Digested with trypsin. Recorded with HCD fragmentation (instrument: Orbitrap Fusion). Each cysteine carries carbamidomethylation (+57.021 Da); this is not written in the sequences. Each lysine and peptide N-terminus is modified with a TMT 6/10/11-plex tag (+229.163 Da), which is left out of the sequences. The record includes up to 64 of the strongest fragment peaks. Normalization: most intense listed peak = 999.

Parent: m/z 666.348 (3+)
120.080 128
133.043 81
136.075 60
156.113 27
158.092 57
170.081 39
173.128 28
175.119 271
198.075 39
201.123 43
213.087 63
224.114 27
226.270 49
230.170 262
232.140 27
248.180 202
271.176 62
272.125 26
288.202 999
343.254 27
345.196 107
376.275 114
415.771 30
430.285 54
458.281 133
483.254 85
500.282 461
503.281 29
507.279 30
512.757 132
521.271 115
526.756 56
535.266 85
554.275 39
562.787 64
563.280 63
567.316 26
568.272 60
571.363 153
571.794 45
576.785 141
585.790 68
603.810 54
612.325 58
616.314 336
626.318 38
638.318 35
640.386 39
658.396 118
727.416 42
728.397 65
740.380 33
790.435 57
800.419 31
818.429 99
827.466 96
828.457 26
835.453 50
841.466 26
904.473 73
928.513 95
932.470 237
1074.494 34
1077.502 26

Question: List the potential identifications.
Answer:
#1 DLLSCNHTVLDPDLR | 99%

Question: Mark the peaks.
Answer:
| m/z | ion |
|---|---|
| 175.12 | y1 |
| 288.20 | y2 |
| 500.28 | y4 |
| 728.40 | y6 |
| 827.47 | y7 |
| 928.51 | y8 |
| 345.20 | b1 |
| 458.28 | b2 |
| 571.36 | b3 |
| 658.40 | b4 |
| 818.43 | b5 |
| 932.47 | b6 |
| 535.27 | b7²⁺ |
| 585.79 | b8²⁺ |
| 158.09 | y1-NH3 |
| 271.18 | y2-NH3 |
| 483.25 | y4-NH3 |
| 640.39 | b4-H2O |
| 800.42 | b5-H2O |
| 526.76 | b7-NH3²⁺ |
| 576.79 | b8-H2O²⁺ |
| 626.32 | b9-H2O²⁺ |
| 740.38 | b11-H2O²⁺ |
| 430.29 | a2 |
| 790.44 | a5 |
| 904.47 | a6 |
| 173.13 | LS-CO internal |
| 201.12 | LS internal |
| 213.09 | DP internal |
| 133.04 | immonium C(cam) |
| 230.17 | intact tag |

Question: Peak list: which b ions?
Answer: b1, b2, b3, b4, b5, b6, b7 and b8.

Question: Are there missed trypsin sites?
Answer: Zero missed sites.

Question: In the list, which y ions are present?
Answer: y1, y2, y4, y6, y7 and y8.

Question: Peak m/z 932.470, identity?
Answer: m/z 932.470 corresponds to b6, i.e. the first 6 residues (DLLSCN), charge 1+.